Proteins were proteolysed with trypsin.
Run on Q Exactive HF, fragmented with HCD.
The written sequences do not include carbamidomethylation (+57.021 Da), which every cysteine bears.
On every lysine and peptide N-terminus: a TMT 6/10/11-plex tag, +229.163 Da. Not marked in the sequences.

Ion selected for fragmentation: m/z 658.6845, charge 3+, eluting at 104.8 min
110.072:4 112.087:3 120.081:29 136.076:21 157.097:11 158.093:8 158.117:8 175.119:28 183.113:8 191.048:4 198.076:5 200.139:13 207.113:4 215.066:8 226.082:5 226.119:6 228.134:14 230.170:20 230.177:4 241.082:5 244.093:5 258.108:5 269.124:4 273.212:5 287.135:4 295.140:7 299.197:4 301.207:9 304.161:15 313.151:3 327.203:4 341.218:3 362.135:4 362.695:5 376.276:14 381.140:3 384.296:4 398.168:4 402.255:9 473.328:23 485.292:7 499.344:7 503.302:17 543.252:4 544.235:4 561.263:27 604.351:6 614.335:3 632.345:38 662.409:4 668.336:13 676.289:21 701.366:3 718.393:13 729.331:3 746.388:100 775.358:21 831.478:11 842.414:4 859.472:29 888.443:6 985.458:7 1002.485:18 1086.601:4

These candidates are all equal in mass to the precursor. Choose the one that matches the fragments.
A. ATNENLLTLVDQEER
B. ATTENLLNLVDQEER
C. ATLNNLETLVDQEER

B

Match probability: 0.99
Peak identities: 112.09 (imm(R-NH3)); 158.09 (y1-NH3); 175.12 (y1); 200.14 (internal NL-CO); 226.08 (internal EN-H2O); 228.13 (internal NL); 230.17 (whole tag); 244.09 (internal EN); 258.11 (internal QE); 273.21 (a1); 287.14 (y2-NH3); 301.21 (b1); 304.16 (y2); 327.20 (internal NLV); 341.22 (internal NLL); 402.26 (b2); 485.29 (b3-H2O); 503.30 (b3); 543.25 (y4-H2O); 544.24 (y4-NH3); 561.26 (y4); 604.35 (a4); 614.34 (b4-H2O); 632.35 (b4); 676.29 (y5); 718.39 (a5); 746.39 (b5); 775.36 (y6); 831.48 (a6); 859.47 (b6); 888.44 (y7); 985.46 (y8-NH3); 1002.49 (y8); 1086.60 (b8)